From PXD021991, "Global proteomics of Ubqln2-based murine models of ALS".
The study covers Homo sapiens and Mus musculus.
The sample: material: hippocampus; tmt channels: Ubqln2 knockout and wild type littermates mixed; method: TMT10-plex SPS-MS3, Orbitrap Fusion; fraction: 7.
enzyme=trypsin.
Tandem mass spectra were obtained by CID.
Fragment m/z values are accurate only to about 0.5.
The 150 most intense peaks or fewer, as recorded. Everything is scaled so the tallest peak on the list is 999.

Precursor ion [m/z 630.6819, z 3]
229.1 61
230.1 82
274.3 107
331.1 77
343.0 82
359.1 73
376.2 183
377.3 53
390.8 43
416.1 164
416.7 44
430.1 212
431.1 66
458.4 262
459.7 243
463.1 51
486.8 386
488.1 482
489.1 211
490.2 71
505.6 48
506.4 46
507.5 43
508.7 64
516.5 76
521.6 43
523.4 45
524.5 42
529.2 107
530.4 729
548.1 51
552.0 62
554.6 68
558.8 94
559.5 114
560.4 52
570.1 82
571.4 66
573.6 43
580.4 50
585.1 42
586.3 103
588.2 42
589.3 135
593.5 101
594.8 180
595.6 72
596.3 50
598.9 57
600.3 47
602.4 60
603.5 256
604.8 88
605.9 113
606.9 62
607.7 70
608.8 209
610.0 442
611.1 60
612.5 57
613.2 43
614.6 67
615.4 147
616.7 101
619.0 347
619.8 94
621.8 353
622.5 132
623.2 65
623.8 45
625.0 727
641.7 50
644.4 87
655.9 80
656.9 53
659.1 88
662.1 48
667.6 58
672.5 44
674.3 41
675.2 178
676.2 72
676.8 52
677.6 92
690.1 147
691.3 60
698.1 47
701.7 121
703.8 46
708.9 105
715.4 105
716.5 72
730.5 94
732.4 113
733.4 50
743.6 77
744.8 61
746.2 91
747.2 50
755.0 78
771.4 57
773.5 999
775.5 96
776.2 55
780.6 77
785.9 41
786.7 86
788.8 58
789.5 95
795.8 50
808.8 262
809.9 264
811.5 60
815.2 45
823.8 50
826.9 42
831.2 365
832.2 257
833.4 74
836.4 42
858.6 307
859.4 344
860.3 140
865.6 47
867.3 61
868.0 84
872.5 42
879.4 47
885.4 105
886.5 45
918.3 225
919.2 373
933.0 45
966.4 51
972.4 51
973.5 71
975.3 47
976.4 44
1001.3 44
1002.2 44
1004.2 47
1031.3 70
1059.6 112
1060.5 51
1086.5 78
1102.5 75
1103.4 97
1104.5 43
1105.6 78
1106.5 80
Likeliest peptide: [+229.1629]-EVGSSGLLSPQFQGVR, 99%
Formula: C80[13C]4H137N22[15N]O26
Calculated monoisotopic mass: 1889.0210 Da
Precursor error: +1.5 ppm
Explained intensity: 27%
Cleavages seen: 8 of 15
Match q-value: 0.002
Organism: Mus musculus
Neutral mass: 1889.024 Da
Assignments: 274.3 y2, 831.2 y7, 918.3 y8, 459.7 y8(2+), 359.1 b1, 458.4 b2, 746.2 b6, 859.4 b7, 972.4 b8, 486.8 b8(2+), 1059.6 b9, 530.4 b9(2+), 808.8 b14(2+), 858.6 b15(2+), 589.3 y5-NH3, 625.0 prec-H2O(3+), 747.2 b6 M+1, 860.3 b7 M+1, 1060.5 b9 M+1